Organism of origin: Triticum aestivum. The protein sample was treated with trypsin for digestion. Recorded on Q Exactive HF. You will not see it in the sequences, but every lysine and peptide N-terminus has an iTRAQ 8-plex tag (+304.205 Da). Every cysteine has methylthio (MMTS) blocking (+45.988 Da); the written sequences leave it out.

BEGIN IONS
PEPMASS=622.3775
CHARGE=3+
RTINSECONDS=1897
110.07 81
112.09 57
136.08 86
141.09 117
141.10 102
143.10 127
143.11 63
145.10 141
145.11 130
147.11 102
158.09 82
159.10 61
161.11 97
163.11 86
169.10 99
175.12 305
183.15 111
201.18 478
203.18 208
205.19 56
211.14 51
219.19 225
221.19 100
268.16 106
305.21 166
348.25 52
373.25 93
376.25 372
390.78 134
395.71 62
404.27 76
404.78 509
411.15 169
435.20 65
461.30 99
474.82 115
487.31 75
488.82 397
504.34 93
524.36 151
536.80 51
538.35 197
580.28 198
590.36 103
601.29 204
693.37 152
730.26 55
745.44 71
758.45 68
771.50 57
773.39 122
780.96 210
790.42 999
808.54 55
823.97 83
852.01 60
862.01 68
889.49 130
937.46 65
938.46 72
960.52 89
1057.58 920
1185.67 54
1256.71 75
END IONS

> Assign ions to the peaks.
175.12 = y1; 580.28 = y5; 693.37 = y6; 790.42 = y7; 395.71 = y7++; 889.49 = y8; 960.52 = y9; 1057.58 = y10; 745.44 = y11++; 376.25 = b1; 808.54 = b2; 404.78 = b2++; 488.82 = b4++; 538.35 = b5++; 158.09 = y1-NH3; 435.20 = y3-NH3; 773.39 = y7-NH3; 348.25 = a1; 141.10 = internal PA-CO; 169.10 = internal PA; 183.15 = internal PL-CO; 211.14 = internal PL; 268.16 = internal PAV; 112.09 = imm(R-NH3); 136.08 = imm(Y); 305.21 = cleaved tag

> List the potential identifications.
{"AKPAVPLGANYR": 0.99}

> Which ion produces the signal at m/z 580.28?
m/z 580.28 is assigned as y5, that is, the last 5 residues (GANYR), charge 1+.

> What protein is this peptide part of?
Glucose-1-phosphate adenylyltransferase small subunit, chloroplastic/amyloplastic (AGP-S, P30523), residues 64 to 75; it is shared, with other genes numbering 12.